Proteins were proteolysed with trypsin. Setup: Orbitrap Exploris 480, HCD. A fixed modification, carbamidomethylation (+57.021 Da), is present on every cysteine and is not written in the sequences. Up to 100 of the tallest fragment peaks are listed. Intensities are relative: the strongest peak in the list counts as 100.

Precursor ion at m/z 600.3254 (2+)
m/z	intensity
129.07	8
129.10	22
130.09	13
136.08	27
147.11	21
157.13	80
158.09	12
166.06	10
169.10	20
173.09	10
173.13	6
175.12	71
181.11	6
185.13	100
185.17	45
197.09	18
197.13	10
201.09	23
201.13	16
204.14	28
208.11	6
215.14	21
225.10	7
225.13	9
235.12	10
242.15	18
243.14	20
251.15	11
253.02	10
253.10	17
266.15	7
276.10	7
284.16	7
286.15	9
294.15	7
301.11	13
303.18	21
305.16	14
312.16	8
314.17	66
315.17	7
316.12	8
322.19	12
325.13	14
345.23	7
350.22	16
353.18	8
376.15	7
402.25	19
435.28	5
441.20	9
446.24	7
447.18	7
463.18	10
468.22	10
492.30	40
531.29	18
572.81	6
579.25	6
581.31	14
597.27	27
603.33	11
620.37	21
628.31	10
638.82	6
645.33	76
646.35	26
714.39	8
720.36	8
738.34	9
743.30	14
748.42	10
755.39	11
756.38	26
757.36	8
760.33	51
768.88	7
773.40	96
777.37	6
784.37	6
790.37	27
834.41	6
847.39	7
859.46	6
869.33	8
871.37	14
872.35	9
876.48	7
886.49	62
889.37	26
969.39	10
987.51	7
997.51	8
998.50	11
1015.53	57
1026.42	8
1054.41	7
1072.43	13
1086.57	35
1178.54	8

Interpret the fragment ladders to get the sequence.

Neutral precursor mass: 1198.636 Da, from m/z 600.3254 at charge 2+.

For the y series, read from the C-terminus and start from water plus a proton (19.018):
y1 175.12: +156.10 = R
y2 303.18: +128.06 = Q
y3 402.25: +99.07 = V
y4 531.29: +129.04 = E
y5 645.33: +114.04 = N
y6 773.40: +128.07 = Q
y7 886.49: +113.09 = L/I
y8 1015.53: +129.04 = E
y9 1086.57: +71.04 = A
Taking the last y ion from MH+ leaves 113.07 = L/I

The b ladder begins at 1.007 (a proton) and is read from the N-terminus:
b2 185.13: +184.12 = a gap consistent with A + L/I
b3 314.17: +129.04 = E

The matched sequence, LAELQNEVQR, has a theoretical mass of 1198.631 Da. Caveat: nothing in these steps tells L from I.

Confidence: 0.99
What each peak is: 175.12: y(1) +R | 303.18: y(2) +Q | 402.25: y(3) +V | 531.29: y(4) +E | 645.33: y(5) +N | 773.40: y(6) +Q | 886.49: y(7) +L | 1015.53: y(8) +E | 1086.57: y(9) +A | 185.13: b(2) +LA | 314.17: b(3) +E | 158.09: y(1)-NH3 | 286.15: y(2)-NH3 | 628.31: y(5)-NH3 | 755.39: y(6)-H2O | 756.38: y(6)-NH3 | 997.51: y(8)-H2O | 998.50: y(8)-NH3 | 157.13: a(2) | 173.09: int. AE-CO | 201.09: int. AE | 215.14: int. EL-CO | 225.13: int. EL-H2O | 242.15: int. LQ | 243.14: int. EL